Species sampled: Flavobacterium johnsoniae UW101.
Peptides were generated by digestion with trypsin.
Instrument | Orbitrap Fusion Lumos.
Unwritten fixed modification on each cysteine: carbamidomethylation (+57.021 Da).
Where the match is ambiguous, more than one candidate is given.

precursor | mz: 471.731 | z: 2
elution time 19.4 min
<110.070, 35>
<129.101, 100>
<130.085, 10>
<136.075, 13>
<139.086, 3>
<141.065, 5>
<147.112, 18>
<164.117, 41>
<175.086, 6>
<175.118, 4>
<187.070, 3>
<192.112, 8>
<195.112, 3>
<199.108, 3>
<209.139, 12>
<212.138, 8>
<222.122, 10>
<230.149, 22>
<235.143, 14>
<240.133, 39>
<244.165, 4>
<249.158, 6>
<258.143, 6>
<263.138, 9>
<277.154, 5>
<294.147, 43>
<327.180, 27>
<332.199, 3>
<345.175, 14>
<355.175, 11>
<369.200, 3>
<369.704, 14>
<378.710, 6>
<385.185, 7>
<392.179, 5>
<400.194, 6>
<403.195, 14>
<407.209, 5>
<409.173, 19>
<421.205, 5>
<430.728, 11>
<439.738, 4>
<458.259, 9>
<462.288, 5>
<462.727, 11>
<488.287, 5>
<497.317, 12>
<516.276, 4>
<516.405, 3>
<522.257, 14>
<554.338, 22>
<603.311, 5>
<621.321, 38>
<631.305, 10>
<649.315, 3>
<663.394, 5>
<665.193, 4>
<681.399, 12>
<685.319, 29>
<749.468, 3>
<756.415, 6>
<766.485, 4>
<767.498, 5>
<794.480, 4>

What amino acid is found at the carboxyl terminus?
The residue is lysine (K).

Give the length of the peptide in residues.
The peptide has 7 residues.

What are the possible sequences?
EKYLDM(ox)K - 99%

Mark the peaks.
y1-H2O: 129.101
y1-NH3: 130.085
immonium Y: 136.075
y1: 147.112
a2: 230.149
b2-H2O: 240.133
b2: 258.143
y2: 294.147
y3-CH4SO: 345.175
int. YLD: 392.179
b3-H2O: 403.195
y6^2: 407.209
y3: 409.173
b3: 421.205
y4-CH4SO: 458.259
precursor-H2O^2: 462.727
b4-H2O: 516.276
y4: 522.257
a5: 621.321
b5-H2O: 631.305
b5: 649.315
y5: 685.319

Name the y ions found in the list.
y1, y2, y3, y4, y5 and y6.